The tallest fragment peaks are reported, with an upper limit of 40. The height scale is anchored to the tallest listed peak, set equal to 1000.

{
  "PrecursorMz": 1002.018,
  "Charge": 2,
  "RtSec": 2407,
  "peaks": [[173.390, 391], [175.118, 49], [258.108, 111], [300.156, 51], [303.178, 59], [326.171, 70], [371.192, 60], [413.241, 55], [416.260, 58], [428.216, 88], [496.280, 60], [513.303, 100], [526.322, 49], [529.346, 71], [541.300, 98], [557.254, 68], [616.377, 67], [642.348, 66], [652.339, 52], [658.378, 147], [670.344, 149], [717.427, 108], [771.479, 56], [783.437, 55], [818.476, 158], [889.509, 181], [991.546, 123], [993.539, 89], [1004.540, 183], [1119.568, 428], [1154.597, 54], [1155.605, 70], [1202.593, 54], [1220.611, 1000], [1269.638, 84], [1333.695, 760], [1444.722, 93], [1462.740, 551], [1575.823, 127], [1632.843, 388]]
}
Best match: AGELGLELTDDATTSLLQR 99%
PTMs: none | Bonds covered: 16 of 18 | Observed mass: 2002.021 Da
Annotated peaks:
175.118,y1
258.108,b3
300.156,GEL internal
303.178,y2
371.192,b4
413.241,ELGL internal
416.260,y3
428.216,b5
513.303,a6
529.346,y4
541.300,b6
616.377,y5
642.348,a7
652.339,b7-H2O
670.344,b7
717.427,y6
818.476,y7
889.509,y8
1004.540,y9
1119.568,y10
1202.593,y11-H2O
1220.611,y11
1333.695,y12
1444.722,y13-H2O
1462.740,y13
1575.823,y14
1632.843,y15

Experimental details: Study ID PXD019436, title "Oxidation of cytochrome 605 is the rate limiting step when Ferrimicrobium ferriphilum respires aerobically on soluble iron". Origin (species): Ferrimicrobium acidiphilum DSM 19497. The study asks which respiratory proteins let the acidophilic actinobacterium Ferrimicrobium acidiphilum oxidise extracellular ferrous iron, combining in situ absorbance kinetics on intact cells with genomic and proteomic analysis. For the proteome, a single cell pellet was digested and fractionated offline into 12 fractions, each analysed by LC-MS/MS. Recorded for this sample: run type: fraction series; strain: DSM 19497; material: cells; fraction: basic reverse phase fraction 09. The digestion used trypsin. Precursors were fragmented using HCD; instrument: Orbitrap Fusion.